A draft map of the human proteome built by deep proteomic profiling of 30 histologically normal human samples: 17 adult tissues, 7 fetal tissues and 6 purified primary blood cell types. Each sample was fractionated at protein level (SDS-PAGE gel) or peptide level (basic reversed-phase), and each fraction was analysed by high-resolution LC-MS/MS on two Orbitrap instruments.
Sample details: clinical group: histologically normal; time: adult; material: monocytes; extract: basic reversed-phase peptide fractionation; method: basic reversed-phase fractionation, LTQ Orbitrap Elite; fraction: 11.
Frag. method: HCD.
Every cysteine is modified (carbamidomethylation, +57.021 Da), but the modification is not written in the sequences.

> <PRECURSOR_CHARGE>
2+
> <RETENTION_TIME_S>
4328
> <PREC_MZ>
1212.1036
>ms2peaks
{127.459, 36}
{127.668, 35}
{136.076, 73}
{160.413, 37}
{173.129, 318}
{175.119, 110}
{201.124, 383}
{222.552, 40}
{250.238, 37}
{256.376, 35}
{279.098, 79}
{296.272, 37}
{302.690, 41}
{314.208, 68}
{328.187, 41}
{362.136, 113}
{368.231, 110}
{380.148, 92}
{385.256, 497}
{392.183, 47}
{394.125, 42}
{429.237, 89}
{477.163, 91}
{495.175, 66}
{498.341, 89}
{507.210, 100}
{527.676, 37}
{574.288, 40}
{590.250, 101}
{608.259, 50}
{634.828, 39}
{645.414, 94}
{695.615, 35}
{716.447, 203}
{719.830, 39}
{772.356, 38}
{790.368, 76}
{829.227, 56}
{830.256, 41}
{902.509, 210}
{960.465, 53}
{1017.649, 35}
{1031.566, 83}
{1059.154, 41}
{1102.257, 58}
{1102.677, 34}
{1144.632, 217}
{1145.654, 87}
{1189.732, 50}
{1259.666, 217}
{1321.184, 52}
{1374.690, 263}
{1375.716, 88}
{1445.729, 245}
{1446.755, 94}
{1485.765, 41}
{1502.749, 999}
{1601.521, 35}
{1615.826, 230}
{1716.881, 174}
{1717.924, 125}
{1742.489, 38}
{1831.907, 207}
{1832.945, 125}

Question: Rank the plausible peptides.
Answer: TVLDYDTLGADDLEGEAFLPLR
ID confidence: 99%
Other possibilities: none found

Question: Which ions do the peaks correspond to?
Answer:
136.076,Y immonium
173.129,a_2
175.119,y_1
201.124,b_2
279.098,int DY
314.208,b_3
328.187,int VLD
362.136,int YDT-H2O
368.231,y_3-NH3
380.148,int YDT
385.256,y_3
392.183,int LDY
394.125,int DYD
429.237,b_4
495.175,int DYDT
498.341,y_4
507.210,int LDYD
574.288,b_5-H2O
645.414,y_5
716.447,y_6
790.368,b_7-H2O
902.509,y_8
960.465,b_9-H2O
1144.632,y_10
1259.666,y_11
1374.690,y_12
1445.729,y_13
1502.749,y_14
1615.826,y_15
1716.881,y_16
1831.907,y_17

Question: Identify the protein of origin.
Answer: Protein unc-13 homolog D (UNC13D, Q70J99), residues 1002 to 1023.

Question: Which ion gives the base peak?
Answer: The annotation at m/z 1502.749 is y_14, which stands for the last 14 residues (GADDLEGEAFLPLR), charge 1+.

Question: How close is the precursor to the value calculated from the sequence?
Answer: We calculate m/z 1212.1025, so the error is +0.9 ppm.